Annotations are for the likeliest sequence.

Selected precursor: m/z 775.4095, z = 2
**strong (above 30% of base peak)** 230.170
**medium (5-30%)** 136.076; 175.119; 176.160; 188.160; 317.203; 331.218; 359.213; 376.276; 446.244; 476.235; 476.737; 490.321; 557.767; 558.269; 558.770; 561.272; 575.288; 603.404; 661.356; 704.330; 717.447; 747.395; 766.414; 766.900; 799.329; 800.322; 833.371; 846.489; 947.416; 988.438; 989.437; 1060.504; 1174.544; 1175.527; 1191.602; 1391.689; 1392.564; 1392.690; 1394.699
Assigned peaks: y1 at 376.276; y2 at 490.321; y3 at 603.404; y4 at 717.447; y5 at 846.489; y8 at 1191.602; b1 at 359.213; b2 at 446.244; b3 at 575.288; b4 at 704.330; b5 at 833.371; b6 at 947.416; b7 at 1060.504; b8 at 1174.544; a1 at 331.218; parent-17^2+ at 766.900; intact tag at 230.170
Top candidate: (tmt)-ESEEENLNK(tmt), very high
Elemental formula: C59[13C]8H110N14[15N]2O25
Calculated mass: 1548.8037 Da
Error: +0.5 ppm
Backbone bonds with an ion: 8 of 8
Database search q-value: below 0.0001
Protein match: Double-stranded RNA-binding protein Staufen homolog 1 (STAU1, O95793)
Residues: 175-183
Precursor neutral mass: 1548.804 Da
Residues whose order the peaks leave open: none

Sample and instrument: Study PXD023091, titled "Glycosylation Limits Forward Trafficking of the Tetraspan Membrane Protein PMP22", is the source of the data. Taxon: Homo sapiens. The study asks how N-glycosylation and ER quality control factors limit plasma membrane trafficking of PMP22 and its Charcot-Marie-Tooth disease variants. Myc-tagged wild type, glycosylation-deficient N41Q and unstable L16P PMP22 were expressed in HEK293 cells and co-immunoprecipitated with anti-myc beads; interacting proteins were quantified by TMT 6-plex against mock (untagged) controls. Conditions of this sample: strain: HEK293; material: cell lysate; treatment: anti-myc co-immunoprecipitation (PMP22 bait); extract: anti-myc immunoprecipitate; method: TMT 6-plex, MudPIT LC-MS/MS. The proteins underwent trypsin digestion. Peptides were fragmented with HCD.